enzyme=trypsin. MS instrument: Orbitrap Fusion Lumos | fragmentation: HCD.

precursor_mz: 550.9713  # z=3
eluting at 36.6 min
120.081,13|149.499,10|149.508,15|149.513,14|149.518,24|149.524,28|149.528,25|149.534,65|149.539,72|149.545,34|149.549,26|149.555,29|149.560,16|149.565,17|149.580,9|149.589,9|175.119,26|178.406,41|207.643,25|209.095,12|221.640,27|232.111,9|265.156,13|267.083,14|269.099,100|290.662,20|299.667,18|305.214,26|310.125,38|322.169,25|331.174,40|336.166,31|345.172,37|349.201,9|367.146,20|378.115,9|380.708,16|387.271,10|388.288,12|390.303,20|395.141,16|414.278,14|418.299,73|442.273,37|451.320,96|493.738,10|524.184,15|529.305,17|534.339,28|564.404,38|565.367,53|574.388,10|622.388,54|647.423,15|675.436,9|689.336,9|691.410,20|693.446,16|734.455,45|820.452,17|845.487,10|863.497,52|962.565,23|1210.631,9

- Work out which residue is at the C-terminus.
  R, that is, arginine.

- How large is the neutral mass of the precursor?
  1649.892 Da, the result of (m/z minus 1.00728) times 3.

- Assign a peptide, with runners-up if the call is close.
  [TMTpro]-HSC[Carbamidomethyl]VESLFLVR
Posterior probability: 0.99

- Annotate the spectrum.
  120.08 Imm-F
175.12 y1
221.64 b1(2+)
265.16 b2(2+)
305.21 intact tag
336.17 b3-18(2+)
345.17 b3(2+)
387.27 y3
414.28 a1
442.27 b1
493.74 b6-18(2+)
529.31 b2
534.34 y4
647.42 y5
689.34 b3
734.46 y6
845.49 y7-18
863.50 y7
962.57 y8

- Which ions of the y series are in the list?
  y1, y3, y4, y5, y6, y7 and y8.

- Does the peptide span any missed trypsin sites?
  The peptide contains none.

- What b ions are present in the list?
  b1, b2 and b3.